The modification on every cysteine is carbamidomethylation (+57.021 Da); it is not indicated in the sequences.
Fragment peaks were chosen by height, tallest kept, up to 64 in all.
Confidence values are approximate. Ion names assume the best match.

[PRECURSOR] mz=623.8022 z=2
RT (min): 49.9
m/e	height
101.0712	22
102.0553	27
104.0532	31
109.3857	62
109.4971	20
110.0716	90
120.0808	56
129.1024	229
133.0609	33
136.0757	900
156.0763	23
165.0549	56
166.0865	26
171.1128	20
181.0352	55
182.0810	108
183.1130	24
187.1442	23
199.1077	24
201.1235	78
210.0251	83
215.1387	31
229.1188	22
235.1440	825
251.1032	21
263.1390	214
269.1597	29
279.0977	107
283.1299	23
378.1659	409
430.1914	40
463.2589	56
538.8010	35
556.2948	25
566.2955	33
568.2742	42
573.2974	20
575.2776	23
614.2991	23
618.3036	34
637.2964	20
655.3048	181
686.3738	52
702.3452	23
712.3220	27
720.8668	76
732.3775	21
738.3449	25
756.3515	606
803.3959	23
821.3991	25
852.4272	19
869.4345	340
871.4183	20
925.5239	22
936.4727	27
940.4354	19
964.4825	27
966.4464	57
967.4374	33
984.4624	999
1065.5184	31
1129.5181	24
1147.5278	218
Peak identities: y8 = 984.4624 | imm Y = 136.0757 | a2 = 235.1440 | y6 = 756.3515 | b3 = 378.1659 | y7 = 869.4345 | y9 = 1147.5278 | b2 = 263.1390 | y5 = 655.3048 | y1 = 182.0810 | int. YD = 279.0977 | int. DI-CO = 201.1235 | y8-H2O = 966.4464 | y4 = 568.2742 | y8-NH3 = 967.4374 | b9 = 1065.5184 | int. IT = 215.1387 | imm E = 102.0553 | y6-H2O = 738.3449 | y9-H2O = 1129.5181 | int. IT-CO = 187.1442 | y2 = 283.1299 | int. DI = 229.1188 | int. YD-CO = 251.1032 | y5-H2O = 637.2964
Candidate: VYDITSRETY [99%]
Modified residues: none; Calculated monoisotopic mass: 1245.5877 Da; Bond coverage: 8 of 9; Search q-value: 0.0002; Measured neutral mass: 1245.590 Da; Order not fixed by the main ion series: R7-E8

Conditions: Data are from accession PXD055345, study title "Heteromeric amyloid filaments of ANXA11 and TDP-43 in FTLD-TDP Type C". The analysed material came from Homo sapiens. Sample conditions: material: prefrontal cortex, sarkosyl-insoluble filament extract; clinical group: FTLD-TDP type C; extract: sarkosyl-insoluble, chymotrypsin digest; fraction: 2. Digestion enzyme: chymotrypsin. The mass spectrometer used was Q Exactive Plus, with HCD as the fragmentation method.